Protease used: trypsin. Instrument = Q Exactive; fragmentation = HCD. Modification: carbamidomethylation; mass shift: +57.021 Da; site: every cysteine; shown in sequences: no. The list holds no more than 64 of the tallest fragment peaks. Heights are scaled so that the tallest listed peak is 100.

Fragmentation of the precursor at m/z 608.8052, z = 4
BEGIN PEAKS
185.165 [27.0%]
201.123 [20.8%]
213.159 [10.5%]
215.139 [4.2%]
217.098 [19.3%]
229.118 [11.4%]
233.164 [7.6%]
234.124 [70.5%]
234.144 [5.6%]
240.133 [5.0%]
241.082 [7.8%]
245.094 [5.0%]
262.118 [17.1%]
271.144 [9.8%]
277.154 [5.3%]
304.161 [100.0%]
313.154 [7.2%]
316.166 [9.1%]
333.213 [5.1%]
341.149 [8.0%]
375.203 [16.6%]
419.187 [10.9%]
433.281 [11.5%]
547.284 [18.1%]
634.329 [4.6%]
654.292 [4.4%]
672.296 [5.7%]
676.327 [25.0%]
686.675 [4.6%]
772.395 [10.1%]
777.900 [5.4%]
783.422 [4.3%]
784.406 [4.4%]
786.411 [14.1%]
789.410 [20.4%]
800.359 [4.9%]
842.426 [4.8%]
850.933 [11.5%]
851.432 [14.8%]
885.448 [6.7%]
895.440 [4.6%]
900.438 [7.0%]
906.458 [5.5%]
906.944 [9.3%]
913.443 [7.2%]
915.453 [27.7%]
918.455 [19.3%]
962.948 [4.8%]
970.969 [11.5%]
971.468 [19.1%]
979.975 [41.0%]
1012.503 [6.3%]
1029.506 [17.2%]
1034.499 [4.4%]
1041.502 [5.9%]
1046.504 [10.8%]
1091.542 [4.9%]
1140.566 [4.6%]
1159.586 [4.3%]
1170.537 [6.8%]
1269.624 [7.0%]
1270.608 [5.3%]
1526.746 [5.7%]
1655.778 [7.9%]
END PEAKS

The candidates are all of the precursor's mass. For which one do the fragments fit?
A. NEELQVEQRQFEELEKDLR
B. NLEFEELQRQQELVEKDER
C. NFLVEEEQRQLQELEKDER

Answer: C

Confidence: 99%
Annotation: {"185.165": "int(LV-CO)", "201.123": "int(VE-CO)", "213.159": "int(LV)", "229.118": "int(VE)", "234.124": "a2", "245.094": "b2-NH3", "262.118": "b2", "304.161": "y2", "375.203": "b3", "419.187": "y3", "547.284": "y4", "676.327": "y5", "686.675": "y16³⁺", "777.900": "y12-NH3²⁺", "786.411": "y12²⁺", "789.410": "y6", "842.426": "y13-NH3²⁺", "850.933": "y13²⁺", "851.432": "y13²⁺ isotope", "900.438": "y7-H2O", "906.944": "y14-NH3²⁺", "915.453": "y14²⁺", "918.455": "y7", "970.969": "y15-H2O²⁺", "971.468": "y15-NH3²⁺", "979.975": "y15²⁺", "1029.506": "y16²⁺", "1046.504": "y8", "1159.586": "y9"}